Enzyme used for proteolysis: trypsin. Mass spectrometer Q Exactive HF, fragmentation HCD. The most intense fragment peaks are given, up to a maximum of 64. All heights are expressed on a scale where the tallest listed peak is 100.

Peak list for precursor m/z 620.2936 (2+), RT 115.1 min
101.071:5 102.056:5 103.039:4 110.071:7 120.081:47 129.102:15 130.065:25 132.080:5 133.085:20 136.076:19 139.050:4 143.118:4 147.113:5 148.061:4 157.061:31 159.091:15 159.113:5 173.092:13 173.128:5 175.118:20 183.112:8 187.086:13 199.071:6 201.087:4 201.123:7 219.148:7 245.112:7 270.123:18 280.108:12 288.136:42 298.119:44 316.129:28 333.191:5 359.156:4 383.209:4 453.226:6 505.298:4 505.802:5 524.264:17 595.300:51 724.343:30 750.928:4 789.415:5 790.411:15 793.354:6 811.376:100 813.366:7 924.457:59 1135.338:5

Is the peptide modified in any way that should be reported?
No, nothing to report.

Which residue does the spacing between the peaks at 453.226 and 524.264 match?
Observed difference: 71.038. Matching residue: alanine (A). Residue mass: 71.037.

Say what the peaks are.
175.118 -> y1 | 453.226 -> y3 | 524.264 -> y4 | 595.300 -> y5 | 724.343 -> y6 | 811.376 -> y7 | 924.457 -> y8 | 316.129 -> b2 | 298.119 -> b2-H2O | 102.056 -> a1 | 288.136 -> a2 | 173.092 -> EA-CO internal | 173.128 -> LS-CO internal | 183.112 -> LS-H2O internal | 201.087 -> EA internal | 201.123 -> LS internal | 359.156 -> SEAA internal | 120.081 -> imm. F | 159.091 -> imm. W

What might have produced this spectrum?
EWLSEAAFMR
Match probability: 99%

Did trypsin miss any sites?
No.

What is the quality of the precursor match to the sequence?
-2.2 ppm, based on a calculated m/z of 620.2950.

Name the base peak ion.
m/z 811.376 is labelled y7, which refers to the last 7 residues (SEAAFMR), charge 1+.